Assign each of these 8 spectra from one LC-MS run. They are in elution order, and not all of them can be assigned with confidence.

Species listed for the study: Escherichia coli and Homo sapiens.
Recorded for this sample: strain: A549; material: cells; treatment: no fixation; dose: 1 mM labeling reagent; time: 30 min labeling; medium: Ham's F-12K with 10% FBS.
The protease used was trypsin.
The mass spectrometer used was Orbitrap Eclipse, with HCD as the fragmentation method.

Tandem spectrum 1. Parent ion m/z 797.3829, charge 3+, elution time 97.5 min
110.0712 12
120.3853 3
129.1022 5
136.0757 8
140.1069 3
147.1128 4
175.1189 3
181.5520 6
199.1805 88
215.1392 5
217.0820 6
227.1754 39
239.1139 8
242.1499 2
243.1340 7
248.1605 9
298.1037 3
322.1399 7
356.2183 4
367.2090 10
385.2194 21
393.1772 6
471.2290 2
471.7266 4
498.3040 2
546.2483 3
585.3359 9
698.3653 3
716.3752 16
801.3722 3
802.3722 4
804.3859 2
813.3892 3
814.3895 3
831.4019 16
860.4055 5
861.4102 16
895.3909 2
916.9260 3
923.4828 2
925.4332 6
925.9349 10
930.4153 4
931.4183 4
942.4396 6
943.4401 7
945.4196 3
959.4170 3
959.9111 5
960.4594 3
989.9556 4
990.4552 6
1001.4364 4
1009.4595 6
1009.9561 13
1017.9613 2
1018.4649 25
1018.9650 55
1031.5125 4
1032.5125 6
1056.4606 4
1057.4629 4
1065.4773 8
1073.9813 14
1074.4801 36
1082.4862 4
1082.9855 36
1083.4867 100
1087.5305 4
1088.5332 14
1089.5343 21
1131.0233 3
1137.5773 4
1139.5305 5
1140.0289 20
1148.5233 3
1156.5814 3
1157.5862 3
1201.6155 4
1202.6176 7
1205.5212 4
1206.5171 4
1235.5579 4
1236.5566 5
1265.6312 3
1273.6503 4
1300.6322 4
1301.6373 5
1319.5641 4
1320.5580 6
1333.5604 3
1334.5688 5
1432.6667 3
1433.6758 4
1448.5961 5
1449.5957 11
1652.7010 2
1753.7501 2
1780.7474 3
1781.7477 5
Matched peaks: 147.11: y1+ +K; 248.16: y2+ +T; 385.22: y3+ +H; 498.30: y4+ +I; 585.34: y5+ +S; 716.38: y6+ +M; 831.40: y7+ +N(deam); 860.41: y15++; 1017.96: y18++ +GEE; 1082.49: y19++ +E; 227.18: b2+ +LL; 356.22: b3+ +E; 1156.58: b10+; 1300.63: b12+ +SG; 129.10: y1-H2O+; 367.21: y3-H2O+; 698.37: y6-H2O+; 813.39: y7-H2O+; 942.44: y8-NH3+; 471.23: y8-H2O++; 1009.46: y18-NH3++; 1073.98: y19-NH3++; 199.18: a2+; 110.07: immonium H; 814.39: y7-H2O+ M+1; 943.44: y8-NH3+ M+1; 1009.96: y18-NH3++ M+1; 1157.59: b10+ M+1; 1301.64: b12+ M+1
Call: LLEGEESRLESGMQN(deam)MSIHTK (prob. 99%)

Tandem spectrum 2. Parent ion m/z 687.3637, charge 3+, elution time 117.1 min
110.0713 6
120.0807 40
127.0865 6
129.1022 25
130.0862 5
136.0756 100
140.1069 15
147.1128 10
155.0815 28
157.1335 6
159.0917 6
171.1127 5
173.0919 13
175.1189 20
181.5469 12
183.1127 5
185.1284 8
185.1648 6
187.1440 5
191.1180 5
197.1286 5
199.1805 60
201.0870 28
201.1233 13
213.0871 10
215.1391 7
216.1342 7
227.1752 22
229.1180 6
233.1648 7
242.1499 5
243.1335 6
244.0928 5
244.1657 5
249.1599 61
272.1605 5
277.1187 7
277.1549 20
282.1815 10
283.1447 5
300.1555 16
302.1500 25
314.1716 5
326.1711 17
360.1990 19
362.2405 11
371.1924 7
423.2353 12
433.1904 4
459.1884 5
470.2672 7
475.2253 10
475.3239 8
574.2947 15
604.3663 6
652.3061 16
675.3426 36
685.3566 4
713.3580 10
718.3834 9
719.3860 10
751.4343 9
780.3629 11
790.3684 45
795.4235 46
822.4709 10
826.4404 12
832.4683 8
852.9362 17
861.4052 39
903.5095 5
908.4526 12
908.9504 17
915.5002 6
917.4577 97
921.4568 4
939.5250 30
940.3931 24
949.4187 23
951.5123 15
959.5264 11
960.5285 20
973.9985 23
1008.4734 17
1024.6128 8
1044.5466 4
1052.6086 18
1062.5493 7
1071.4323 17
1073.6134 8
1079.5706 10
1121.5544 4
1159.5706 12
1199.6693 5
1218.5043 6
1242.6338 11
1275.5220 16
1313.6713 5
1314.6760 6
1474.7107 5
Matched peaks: 175.12: y1+ +R; 360.20: y3+ +NA; 475.23: y4+ +D; 574.29: y5+ +V; 675.34: y6+ +T; 790.37: y7+ +N(deam); 861.41: y8+ +A; 1008.47: y9+ +F; 1121.55: y10+ +I; 795.42: y14++; 852.94: y15++ +D; 917.46: y16++ +E; 974.00: y17++ +I; 227.18: b2+ +II; 939.53: b8+; 470.27: b8++; 1052.61: b9+ +I; 1199.67: b10+ +F; 908.45: y16-H2O++; 908.95: y16-NH3++; 199.18: a2+; 1024.61: a9+; 183.11: internal TV-H2O; 201.12: internal TV; 215.14: internal IE-CO; 229.12: internal DL; 242.15: internal QI; 243.13: internal IE; 120.08: immonium F
Call: IIEDLRAQIFAN(deam)TVDNAR (prob. 99%)

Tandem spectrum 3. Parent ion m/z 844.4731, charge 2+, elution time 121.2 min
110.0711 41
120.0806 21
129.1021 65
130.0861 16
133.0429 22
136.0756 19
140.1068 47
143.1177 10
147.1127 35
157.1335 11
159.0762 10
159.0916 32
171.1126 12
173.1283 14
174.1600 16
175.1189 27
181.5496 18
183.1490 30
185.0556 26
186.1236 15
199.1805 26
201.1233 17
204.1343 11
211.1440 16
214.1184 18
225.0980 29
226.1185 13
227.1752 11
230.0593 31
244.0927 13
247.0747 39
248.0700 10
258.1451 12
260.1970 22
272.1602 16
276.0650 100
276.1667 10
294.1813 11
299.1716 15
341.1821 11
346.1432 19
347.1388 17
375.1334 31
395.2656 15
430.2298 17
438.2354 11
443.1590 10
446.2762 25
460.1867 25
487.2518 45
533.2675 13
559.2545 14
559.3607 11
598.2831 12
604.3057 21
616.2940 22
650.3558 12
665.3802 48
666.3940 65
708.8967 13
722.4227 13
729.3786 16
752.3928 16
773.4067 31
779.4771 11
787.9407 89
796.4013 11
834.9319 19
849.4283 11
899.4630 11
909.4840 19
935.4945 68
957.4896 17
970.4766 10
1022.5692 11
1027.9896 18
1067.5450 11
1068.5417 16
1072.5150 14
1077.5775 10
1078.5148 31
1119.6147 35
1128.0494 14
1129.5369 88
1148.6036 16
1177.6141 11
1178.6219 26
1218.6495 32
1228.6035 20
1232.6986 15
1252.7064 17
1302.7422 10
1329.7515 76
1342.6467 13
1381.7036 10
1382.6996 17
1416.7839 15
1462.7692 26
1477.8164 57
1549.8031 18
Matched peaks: 175.12: y1+ +R; 276.17: y2+ +T; 533.27: y4+ +QE; 604.31: y5+ +A; 935.49: y7+ +FK(prop); 1119.61: y8+ +K(prop); 1232.70: y9+ +L; 1329.75: y10+ +P; 665.38: y10++; 1416.78: y11+ +S; 708.90: y11++; 159.08: b2+ +TG; 272.16: b3+ +L; 341.18: b4-H2O+; 438.24: b5-H2O+; 120.08: immonium F
Call: TGLSPLK(prop)FK(prop)AQETR (prob. 90%)

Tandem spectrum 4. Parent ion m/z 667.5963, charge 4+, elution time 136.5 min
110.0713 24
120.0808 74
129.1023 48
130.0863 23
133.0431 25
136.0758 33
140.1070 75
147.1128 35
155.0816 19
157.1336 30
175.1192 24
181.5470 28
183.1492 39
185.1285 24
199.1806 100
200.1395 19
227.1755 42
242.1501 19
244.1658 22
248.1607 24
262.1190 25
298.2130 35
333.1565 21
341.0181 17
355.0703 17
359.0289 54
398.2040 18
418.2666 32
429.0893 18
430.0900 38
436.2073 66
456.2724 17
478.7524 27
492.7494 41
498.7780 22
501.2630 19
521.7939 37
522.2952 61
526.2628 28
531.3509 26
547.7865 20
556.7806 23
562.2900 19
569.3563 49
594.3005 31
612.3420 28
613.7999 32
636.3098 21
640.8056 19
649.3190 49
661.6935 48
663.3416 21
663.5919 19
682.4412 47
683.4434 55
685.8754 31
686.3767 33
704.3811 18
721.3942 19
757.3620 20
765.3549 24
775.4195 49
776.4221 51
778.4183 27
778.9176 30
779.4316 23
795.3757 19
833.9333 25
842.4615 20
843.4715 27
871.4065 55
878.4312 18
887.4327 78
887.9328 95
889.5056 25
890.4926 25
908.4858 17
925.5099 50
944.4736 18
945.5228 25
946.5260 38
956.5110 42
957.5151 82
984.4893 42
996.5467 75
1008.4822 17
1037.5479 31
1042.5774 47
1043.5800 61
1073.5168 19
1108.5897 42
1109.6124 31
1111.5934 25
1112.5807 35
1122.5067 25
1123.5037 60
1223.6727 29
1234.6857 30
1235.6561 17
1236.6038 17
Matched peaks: 147.11: y1+ +K; 248.16: y2+ +T; 418.27: y4+ +GL; 531.35: y5+ +L; 925.51: y8+ +EQH; 996.55: y9+ +A; 498.78: y9++; 1223.67: y11+ +NL; 612.34: y11++; 685.88: y12++ +F; 721.39: y13++ +A; 778.42: y14++ +N; 1037.55: y18++; 185.13: b1+ +(prop)-K; 594.30: b5+; 757.36: b6+ +Y; 871.41: b7+ +N; 436.21: b7++; 984.49: b8+ +L; 492.75: b8++; 556.78: b9++ +Q; 613.80: b10++ +N; 649.32: b11++ +A; 129.10: y1-H2O+; 130.09: y1-NH3+; 908.49: y8-NH3+; 833.93: y15-NH3++; 640.81: b11-NH3++; 157.13: a1+; 244.17: a2+; 663.34: prec-NH3++++; 333.16: internal NAF; 110.07: immonium H; 120.08: immonium F; 136.08: immonium Y; 663.59: prec-NH3++++ M+1; 686.38: y12++ M+1; 778.92: y14++ M+1
Call: (prop)-KSNAHYNLQNAFNLAEQHLGLTK (prob. 45%) or K(prop)SNAHYNLQNAFNLAEQHLGLTK (prob. 35%)
Same sequence; the site is what is uncertain.

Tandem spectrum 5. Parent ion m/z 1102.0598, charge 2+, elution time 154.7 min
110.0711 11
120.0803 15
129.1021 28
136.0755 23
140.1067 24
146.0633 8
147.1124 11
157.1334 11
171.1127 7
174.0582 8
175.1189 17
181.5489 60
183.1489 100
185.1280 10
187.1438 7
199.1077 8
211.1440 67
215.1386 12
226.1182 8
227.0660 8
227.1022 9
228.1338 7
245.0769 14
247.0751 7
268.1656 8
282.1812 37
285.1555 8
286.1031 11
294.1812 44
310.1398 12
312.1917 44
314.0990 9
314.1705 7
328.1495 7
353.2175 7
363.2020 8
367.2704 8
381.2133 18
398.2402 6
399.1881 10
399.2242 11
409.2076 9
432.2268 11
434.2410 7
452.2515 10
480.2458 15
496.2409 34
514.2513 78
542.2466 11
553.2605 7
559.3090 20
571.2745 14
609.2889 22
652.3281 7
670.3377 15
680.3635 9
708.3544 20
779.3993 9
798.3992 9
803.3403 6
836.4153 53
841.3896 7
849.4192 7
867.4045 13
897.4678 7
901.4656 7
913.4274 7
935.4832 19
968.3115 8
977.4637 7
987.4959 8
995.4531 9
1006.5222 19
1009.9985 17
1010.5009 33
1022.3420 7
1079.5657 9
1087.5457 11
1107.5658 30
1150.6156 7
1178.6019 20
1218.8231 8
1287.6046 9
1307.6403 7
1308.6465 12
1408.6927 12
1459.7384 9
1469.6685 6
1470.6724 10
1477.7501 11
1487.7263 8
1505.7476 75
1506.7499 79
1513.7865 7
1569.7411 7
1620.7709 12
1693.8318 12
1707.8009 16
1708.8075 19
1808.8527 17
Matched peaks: 147.11: y1+ +K; 294.18: y2+ +F; 409.21: y3+ +S(fo); 480.25: y4+ +A; 609.29: y5+ +E; 708.35: y6+ +V; 779.40: y7+ +A; 836.42: y8+ +G; 935.48: y9+ +V; 1006.52: y10+ +A; 1107.57: y11+ +T; 1178.60: y12+ +A; 1307.64: y13+ +E; 1408.69: y14+ +T; 1505.75: y15+ +P; 1620.77: y16+ +D; 1707.80: y17+ +S; 1808.85: y18+ +T; 1010.00: y20++ +PI; 185.13: b2+ +LA; 282.18: b3+ +P; 129.10: y1-H2O+; 1487.73: y15-H2O+; 680.36: b7-H2O+; 1477.75: b16-H2O+; 157.13: a2+; 228.13: internal AVG; 310.14: internal PTE-H2O; 312.19: internal PIT; 328.15: internal PTE; 399.19: internal PTEA; 399.22: internal PITS; 514.25: internal PITSD; 571.27: internal PTEATA; 120.08: immonium F; 1010.50: y20++ M+1; 1506.75: y15+ M+1; 1708.81: y17+ M+1
Call: LAPITSDPTEATAVGAVEAS(fo)FK (prob. 65%)

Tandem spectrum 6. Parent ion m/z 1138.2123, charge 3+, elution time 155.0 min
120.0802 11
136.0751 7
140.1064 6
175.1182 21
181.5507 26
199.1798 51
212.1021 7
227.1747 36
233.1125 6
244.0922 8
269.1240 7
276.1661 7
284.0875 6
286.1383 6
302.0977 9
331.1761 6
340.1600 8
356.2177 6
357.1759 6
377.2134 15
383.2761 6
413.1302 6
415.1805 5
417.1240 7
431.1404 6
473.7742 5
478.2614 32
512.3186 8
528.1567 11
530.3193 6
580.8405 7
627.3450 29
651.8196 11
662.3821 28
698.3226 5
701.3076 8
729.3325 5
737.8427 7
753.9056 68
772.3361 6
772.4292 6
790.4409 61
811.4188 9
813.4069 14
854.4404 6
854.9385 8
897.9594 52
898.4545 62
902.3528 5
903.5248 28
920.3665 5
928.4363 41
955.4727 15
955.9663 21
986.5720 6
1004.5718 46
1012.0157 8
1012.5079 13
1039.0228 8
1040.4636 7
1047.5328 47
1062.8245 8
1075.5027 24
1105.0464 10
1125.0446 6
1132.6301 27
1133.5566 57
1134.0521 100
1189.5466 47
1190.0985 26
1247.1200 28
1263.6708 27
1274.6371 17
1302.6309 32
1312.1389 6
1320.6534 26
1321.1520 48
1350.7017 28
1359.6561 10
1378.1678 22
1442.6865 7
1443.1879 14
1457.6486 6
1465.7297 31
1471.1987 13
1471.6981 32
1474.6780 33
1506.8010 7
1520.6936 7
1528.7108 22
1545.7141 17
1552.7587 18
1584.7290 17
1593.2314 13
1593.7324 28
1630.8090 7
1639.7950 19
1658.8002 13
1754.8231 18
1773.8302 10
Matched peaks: 175.12: y1+ +R; 276.17: y2+ +T; 377.21: y3+ +T; 478.26: y4+ +T; 1465.73: y12+; 1552.76: y13+ +S; 1639.80: y14+ +S; 1754.82: y15+ +D; 383.28: b3+ +RLL; 512.32: b4+ +E; 627.35: b5+ +D; 813.41: b7+ +GE; 928.44: b8+ +D; 1075.50: b9+ +F; 1189.55: b10+ +N; 1302.63: b11+ +L; 651.82: b11++; 1359.66: b12+ +G; 1474.68: b13+ +D; 737.84: b13++; 1545.71: b14+ +A; 1658.80: b15+ +L; 1773.83: b16+ +D; 1457.65: b13-NH3+; 729.33: b13-NH3++; 1274.64: a11+; 1630.81: a15+; 244.09: internal GDA; 284.09: internal EDG-H2O; 286.14: internal LGD; 302.10: internal EDG; 356.22: internal LLE; 357.18: internal LGDA; 415.18: internal LEDG; 417.12: internal DGED; 431.14: internal EDGE; 120.08: immonium F
Call: RLLEDGEDFNLGDALDSSNSMQTIQK(cam)TTTR (prob. 50%) or RLLEDGEDFNLGDALDSSNSM(cam)QTIQKTTTR (prob. 25%)
Same sequence; the site is what is uncertain.

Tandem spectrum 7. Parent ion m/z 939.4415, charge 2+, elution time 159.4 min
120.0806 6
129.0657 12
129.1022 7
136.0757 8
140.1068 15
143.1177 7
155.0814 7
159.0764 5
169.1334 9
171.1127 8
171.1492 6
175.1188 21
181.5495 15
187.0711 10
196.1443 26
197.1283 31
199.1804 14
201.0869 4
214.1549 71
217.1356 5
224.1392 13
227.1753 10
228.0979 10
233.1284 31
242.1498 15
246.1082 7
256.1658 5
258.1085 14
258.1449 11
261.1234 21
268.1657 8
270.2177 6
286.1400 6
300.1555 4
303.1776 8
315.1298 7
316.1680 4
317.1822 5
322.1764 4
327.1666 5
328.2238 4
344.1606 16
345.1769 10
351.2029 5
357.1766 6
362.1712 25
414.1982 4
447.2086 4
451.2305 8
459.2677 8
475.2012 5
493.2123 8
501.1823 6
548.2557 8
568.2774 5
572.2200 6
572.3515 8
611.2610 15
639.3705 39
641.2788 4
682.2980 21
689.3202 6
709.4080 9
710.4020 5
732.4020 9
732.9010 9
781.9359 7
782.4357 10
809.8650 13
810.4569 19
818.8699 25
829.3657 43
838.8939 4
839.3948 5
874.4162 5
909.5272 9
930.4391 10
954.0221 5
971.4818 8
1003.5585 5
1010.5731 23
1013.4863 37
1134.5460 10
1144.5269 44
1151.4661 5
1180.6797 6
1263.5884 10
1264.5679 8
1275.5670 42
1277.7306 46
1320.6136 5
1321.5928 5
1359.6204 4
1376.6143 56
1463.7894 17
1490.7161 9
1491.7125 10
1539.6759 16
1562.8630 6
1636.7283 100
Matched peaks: 175.12: y1+ +R; 451.23: y3+ +FE; 611.26: y4+ +C(cam); 682.30: y5+ +A; 829.37: y6+ +F; 1013.49: y7+ +K(prop); 1144.53: y8+ +M; 1275.57: y9+ +M; 1376.61: y10+ +T; 1539.68: y11+ +Y; 1636.73: y12+ +P; 818.87: y12++; 242.15: b2+ +QI; 809.87: y12-H2O++; 224.14: b2-H2O+; 322.18: b3-NH3+; 214.15: a2+; 930.44: prec-H2O++; 233.13: internal PY-CO; 261.12: internal PY; 316.17: internal MK(prop); 344.16: internal PYT-H2O; 362.17: internal PYT; 447.21: internal MMK(prop); 493.21: internal PYTM; 548.26: internal TMMK(prop); 120.08: immonium F; 136.08: immonium Y
Call: QIPYTMMK(prop)FAC(cam)FER (prob. 90%)

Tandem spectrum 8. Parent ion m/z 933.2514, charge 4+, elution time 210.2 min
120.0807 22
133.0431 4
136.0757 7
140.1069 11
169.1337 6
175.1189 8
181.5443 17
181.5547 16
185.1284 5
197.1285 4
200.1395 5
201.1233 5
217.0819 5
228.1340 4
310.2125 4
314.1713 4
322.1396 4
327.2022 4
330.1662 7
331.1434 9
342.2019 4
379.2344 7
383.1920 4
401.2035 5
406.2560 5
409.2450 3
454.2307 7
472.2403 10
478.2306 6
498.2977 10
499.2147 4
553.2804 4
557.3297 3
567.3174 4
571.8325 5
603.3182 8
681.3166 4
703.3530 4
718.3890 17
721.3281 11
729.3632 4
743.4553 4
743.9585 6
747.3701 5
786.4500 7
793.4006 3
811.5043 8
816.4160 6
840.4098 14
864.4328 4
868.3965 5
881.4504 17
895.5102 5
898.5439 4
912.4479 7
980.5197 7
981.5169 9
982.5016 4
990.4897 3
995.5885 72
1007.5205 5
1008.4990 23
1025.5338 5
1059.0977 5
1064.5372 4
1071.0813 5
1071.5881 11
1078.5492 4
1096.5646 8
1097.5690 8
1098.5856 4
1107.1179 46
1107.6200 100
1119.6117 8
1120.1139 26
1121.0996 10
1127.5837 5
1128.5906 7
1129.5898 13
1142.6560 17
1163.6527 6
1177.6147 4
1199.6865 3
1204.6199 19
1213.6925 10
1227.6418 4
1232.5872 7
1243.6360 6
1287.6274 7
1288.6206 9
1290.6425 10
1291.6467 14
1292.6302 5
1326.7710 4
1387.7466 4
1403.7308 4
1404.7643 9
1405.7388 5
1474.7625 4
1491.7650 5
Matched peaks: 175.12: y1+ +R; 811.50: y6+; 406.26: y6++; 898.54: y7+ +S; 995.59: y8+ +P; 498.30: y8++; 1142.66: y9+ +F; 571.83: y9++; 1213.69: y10+ +A; 1326.77: y11+ +L; 1071.08: y19++; 1119.61: y20++ +P; 342.20: b3+ +ILD; 840.41: b8+; 1008.50: b10+ +PA; 1204.62: b12+ +PV; 1491.77: b15+ +LSS; 990.49: b10-H2O+; 310.21: internal PVL; 383.19: internal PADV; 478.23: internal PPPAD; 499.21: internal PNTGE; 120.08: immonium F; 1071.59: y19++ M+1; 1120.11: y20++ M+1
Call: ILDPNTGEPAPVLSSPPPADVSTFLAFPSPEK(prop)LLR selected as M+1 (prob. 40%)